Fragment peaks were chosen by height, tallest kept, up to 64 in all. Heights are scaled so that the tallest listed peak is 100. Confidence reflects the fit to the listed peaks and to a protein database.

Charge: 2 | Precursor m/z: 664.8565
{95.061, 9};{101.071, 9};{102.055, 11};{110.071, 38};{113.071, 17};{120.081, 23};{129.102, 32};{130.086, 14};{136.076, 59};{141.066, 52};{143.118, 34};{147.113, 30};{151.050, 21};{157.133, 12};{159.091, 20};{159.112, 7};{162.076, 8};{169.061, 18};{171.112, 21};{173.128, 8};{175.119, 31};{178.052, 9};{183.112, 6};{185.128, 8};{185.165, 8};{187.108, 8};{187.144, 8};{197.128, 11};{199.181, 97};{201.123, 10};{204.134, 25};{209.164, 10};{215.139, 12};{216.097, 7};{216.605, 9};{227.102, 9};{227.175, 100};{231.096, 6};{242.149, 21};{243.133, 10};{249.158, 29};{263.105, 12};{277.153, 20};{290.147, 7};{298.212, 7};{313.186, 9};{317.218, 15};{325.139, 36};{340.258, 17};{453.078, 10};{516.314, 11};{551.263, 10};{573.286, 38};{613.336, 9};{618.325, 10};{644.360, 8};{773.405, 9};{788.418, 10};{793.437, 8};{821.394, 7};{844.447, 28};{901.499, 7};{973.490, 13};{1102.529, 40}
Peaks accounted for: 101.071 is immonium Q | 102.055 is immonium E | 175.119 is y1+ | 199.181 is a2+ | 209.164 is b2-H2O+ | 227.175 is b2+ | 290.147 is y2+ | 516.314 is y4+ | 644.360 is y5+ | 773.405 is y6+ | 844.447 is y7+ | 973.490 is y8+ | 1102.529 is y9+
Candidate: LLEEAEQLLDR [confident, 99%]
PTMs: none
Chemical formula: C57H97N15O21
Intensity explained: 31%
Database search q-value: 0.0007
Source protein: T-complex protein 1 subunit epsilon (Cct5, P80316)
Termini: one end was not made by the enzyme

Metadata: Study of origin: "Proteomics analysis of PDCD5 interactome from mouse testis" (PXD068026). Sample source (organism): Mus musculus. Experimental condition: material: testis; genotype: wild type; extract: PDCD5 immunoprecipitate. The digestion used trypsin. Instrument of acquisition: Q Exactive Plus. Note that fragments of known charge are reported as if singly charged.